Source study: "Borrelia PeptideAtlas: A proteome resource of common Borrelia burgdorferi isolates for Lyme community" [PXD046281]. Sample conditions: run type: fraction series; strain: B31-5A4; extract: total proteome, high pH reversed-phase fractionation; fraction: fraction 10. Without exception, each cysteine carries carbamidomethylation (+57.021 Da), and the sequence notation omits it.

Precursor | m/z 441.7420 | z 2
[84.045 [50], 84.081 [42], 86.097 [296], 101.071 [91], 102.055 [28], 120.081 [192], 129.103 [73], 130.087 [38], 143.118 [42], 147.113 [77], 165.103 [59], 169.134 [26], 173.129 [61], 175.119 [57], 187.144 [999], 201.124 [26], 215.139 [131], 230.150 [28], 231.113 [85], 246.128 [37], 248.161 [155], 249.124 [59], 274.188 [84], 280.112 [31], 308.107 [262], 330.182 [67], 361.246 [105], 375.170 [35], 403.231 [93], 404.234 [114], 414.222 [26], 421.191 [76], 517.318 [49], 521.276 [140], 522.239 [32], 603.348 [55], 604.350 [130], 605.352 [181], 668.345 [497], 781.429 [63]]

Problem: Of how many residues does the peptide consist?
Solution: Its length is 7 residues.

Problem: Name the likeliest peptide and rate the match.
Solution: TLFNLM(+15.99)K
Estimated confidence: 0.99

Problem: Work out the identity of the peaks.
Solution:
y1: 147.113
y4: 521.276
y5: 668.345
y6: 781.429
b2: 215.139
y1-H2O: 129.103
y1-NH3: 130.087
y2-CH4SO: 230.150
y5-CH4SO: 604.350
a2: 187.144
int. NLM(+15.99): 375.170
int. FNLM(+15.99): 522.239
Imm-K-NH3: 84.081
Imm-L/I: 86.097
Imm-F: 120.081

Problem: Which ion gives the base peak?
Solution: The signal at m/z 187.144 is annotated a2: the first 2 residues (TL), charge 1+, minus CO.

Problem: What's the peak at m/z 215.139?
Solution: What appears at m/z 215.139 is b2, namely the first 2 residues (TL), charge 1+.

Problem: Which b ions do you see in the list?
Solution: b2.